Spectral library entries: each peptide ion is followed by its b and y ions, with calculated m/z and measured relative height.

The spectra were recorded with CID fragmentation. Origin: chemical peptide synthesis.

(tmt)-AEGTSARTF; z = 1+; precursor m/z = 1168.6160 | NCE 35
423.235 2 y3
430.250 10 b2
487.271 3 b3
494.272 3 y4
581.304 5 y5
588.319 4 b4
675.351 9 b5
682.352 2 y6
739.373 100 y7
746.388 12 b6
868.416 2 y8
902.489 34 b7
1003.537 21 b8

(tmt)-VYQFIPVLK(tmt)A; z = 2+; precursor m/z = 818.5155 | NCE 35
329.239 13 b1
447.313 9 y2
492.302 11 b2
508.839 3 y7 2+
560.397 11 y3
620.361 26 b3
659.465 3 y4
756.518 100 y5
767.429 47 b4
773.992 62 b9 2+
869.602 18 y6
880.513 59 b5
977.566 1 b6
1016.671 18 y7
1076.634 7 b7
1144.729 10 y8
1189.718 5 b8
1307.792 21 y9

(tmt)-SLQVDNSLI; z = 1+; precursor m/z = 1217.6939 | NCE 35
430.286 6 b2
558.345 30 b3
657.413 22 b4
772.440 100 b5
788.415 2 y7
886.483 31 b6
901.499 1 y8
973.515 57 b7
1086.599 99 b8

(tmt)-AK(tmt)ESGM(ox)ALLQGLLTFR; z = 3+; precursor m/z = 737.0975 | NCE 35
394.258 67 b3 2+
575.321 67 b7 2+
631.863 100 b8 2+
688.405 100 b9 2+
706.425 100 y6
752.434 67 b10 2+
780.945 33 b11 2+
834.483 100 y7
837.487 33 b12 2+
947.567 100 y8

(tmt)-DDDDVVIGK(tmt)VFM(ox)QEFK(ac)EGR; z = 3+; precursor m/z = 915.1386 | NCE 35
345.197 18 b1
361.183 7 y3
404.203 1 y6 2+
460.224 30 b2
468.233 1 y7 2+
531.289 10 y4
541.750 4 y8 2+
575.251 58 b3
615.285 5 y9 2+
664.819 7 y10 2+
678.357 43 y5
690.278 100 b4
708.393 46 b9 2+
757.927 50 b10 2+
789.346 36 b5
807.400 35 y6
831.461 57 b11 2+
843.448 12 y11 2+
871.958 71 y12 2+
888.415 77 b6
904.979 4 b12 2+
928.501 15 y13 2+
935.458 21 y7
969.008 17 b13 2+
978.035 13 y14 2+
1001.499 74 b7
1027.569 65 y15 2+
1033.529 39 b14 2+
1058.520 14 b8
1082.494 11 y8
1085.082 41 y16 2+
1107.064 18 b15 2+
1142.596 42 y17 2+
1192.116 19 b16 2+
1200.109 29 y18 2+
1229.562 14 y9
1256.638 48 b17 2+
1285.148 34 b18 2+
1328.630 8 y10
1415.778 3 b9
1514.847 3 b10
1661.915 2 b11
1685.888 1 y11
1742.910 1 y12

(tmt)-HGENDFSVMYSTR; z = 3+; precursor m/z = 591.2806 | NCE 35
276.167 4 y2
277.150 1 b3 2+
329.155 7 y5 2+
334.172 7 b4 2+
363.199 26 y3
367.229 3 b1
378.689 4 y6 2+
391.685 78 b5 2+
465.219 60 b6 2+
495.739 5 y8 2+
508.735 71 b7 2+
526.262 79 y4
553.293 10 b3
558.270 49 b8 2+
610.274 4 y10 2+
623.790 51 b9 2+
657.302 100 y5
667.336 1 b4
674.796 1 y11 2+
703.306 3 y12 2+
705.321 18 b10 2+
748.838 11 b11 2+
756.371 34 y6
782.363 16 b5
799.361 1 b12 2+
843.403 53 y7
929.431 7 b6
990.471 7 y8
1016.464 5 b7
1115.532 3 b8

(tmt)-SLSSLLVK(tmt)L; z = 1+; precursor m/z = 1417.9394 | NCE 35
430.286 1 b2
489.360 10 y2
517.318 3 b3
588.428 8 y3
604.350 9 b4
701.512 9 y4
717.434 25 b5
814.596 4 y5
830.518 47 b6
901.628 8 y6
929.587 46 b7
988.660 10 y7
1101.745 7 y8
1286.845 100 b8

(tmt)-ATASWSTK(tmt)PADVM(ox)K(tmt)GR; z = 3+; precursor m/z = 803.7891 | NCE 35
295.203 2 y3 2+
301.207 6 b1
402.255 5 b2
418.255 33 y5 2+
473.292 5 b3
560.324 8 b4
589.398 4 y3
646.374 64 b8 2+
730.419 36 b10 2+
736.434 4 y4
738.442 10 y9 2+
746.403 15 b5
787.933 100 b11 2+
788.966 42 y10 2+
832.482 7 y11 2+
833.435 6 b6
835.502 22 y5
837.467 6 b12 2+
910.984 1 b13 2+
925.522 6 y12 2+
934.483 3 b7
950.529 2 y6
969.038 7 y13 2+
1004.556 7 y14 2+
1021.566 1 y7
1055.080 15 y15 2+
1089.613 8 b14 2+
1118.124 11 b15 2+
1118.619 29 y8
1291.741 3 b8
1574.858 20 b11
1576.925 6 y10

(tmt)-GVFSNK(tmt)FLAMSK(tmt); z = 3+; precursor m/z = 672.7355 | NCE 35
287.192 8 b1
376.276 17 y1
386.260 13 b2
463.308 28 y2
533.328 10 b3
546.334 29 b6 2+
594.348 33 y3
620.361 100 b4
641.901 13 y7 2+
665.385 31 y4
676.411 23 b8 2+
698.923 9 y8 2+
711.929 66 b9 2+
734.403 9 b5
742.439 18 y9 2+
777.449 29 b10 2+
778.469 36 y5
815.973 42 y10 2+
820.965 11 b11 2+
865.507 11 y11 2+
925.538 16 y6
1091.661 1 b6
1238.730 1 b7
1351.814 1 b8
1396.839 1 y8
1422.851 1 b9
1630.939 1 y10

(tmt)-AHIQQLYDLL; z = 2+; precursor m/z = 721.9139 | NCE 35
404.237 9 b5 2+
438.266 2 b2
460.779 15 b6 2+
523.276 2 y4
542.311 6 b7 2+
551.350 3 b3
571.814 1 y9 2+
599.825 100 b8 2+
656.367 24 b9 2+
679.409 5 b4
807.467 3 b5
892.477 1 y7
920.552 6 b6
1083.615 2 b7
1198.642 1 b8

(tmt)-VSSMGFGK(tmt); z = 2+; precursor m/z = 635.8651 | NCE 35
329.239 34 b1
376.276 14 y1
416.271 20 b2
433.297 35 y2
503.303 34 b3
580.366 17 y3
691.365 19 b5
768.428 24 y5
838.433 23 b6
855.460 31 y6
895.455 11 b7
942.492 100 y7